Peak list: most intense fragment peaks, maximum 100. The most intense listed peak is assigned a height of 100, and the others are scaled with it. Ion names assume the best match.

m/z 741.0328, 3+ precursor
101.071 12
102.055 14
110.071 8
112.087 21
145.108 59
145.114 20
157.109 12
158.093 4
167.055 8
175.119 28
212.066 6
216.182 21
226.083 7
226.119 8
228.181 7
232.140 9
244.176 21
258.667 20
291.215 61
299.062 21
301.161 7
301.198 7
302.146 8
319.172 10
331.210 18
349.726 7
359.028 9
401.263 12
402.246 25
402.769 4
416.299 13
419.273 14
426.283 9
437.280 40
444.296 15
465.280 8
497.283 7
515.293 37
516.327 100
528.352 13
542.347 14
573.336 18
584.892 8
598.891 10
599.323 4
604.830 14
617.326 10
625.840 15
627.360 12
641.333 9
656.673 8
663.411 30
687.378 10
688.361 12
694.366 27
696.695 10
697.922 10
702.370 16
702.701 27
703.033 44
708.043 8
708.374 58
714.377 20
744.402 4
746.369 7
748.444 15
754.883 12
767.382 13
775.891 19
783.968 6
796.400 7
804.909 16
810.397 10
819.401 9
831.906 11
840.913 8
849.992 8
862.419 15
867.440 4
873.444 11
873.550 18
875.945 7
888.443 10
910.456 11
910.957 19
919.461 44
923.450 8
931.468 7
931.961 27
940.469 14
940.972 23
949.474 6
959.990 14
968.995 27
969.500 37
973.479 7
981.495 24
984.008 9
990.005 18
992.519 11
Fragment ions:
cleaved tag	145.108
precursor-H3PO4+++	708.374
y5	515.293
y1	175.119
y18-H3PO4++ iso1	940.972
Imm-R-NH3	112.087
a1	216.182
b1	244.176
y15-H3PO4++	775.891
b4	573.336
b2	331.210
b14-H3PO4++	804.909
b3	444.296
y12-H3PO4++	625.840
y18-H3PO4++	940.469
Imm-E	102.055
a3	416.299
y1-H2O	157.109
b7	873.444
b5	687.378
y3	319.172
y2	232.140
y7-H3PO4	641.333
b3-H2O	426.283
y3-NH3	302.146
y5-H2O	497.283
y3-H2O	301.161
y1-NH3	158.093
b10++	599.323
b6	744.402
Proposed sequence: [iTRAQ4plex]-VSLENGEAPRERGS[Phospho]PVSGR
P(correct): 0.99
Molecular formula: C85[13C]3H150N30[15N]O34P | Precursor error: -0.2 ppm | Intensity explained: 31% | Cleavages seen: 12 of 18 | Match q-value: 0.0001 | Source protein: Brefeldin A-inhibited guanine nucleotide-exchange protein 2 (Arfgef2, A2A5R2) | Protein positions: 263-281 | Protein's organism: Mus musculus | Neutral mass: 2220.077 Da | Residues whose order the peaks leave open: A8-R10, E11-S14, P15-V16

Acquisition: Organism: Mus musculus. Sample details: material: primary astrocytes; extract: singly phosphorylated peptides; fraction: 2. The proteins underwent trypsin digestion. The instrument was Q Exactive.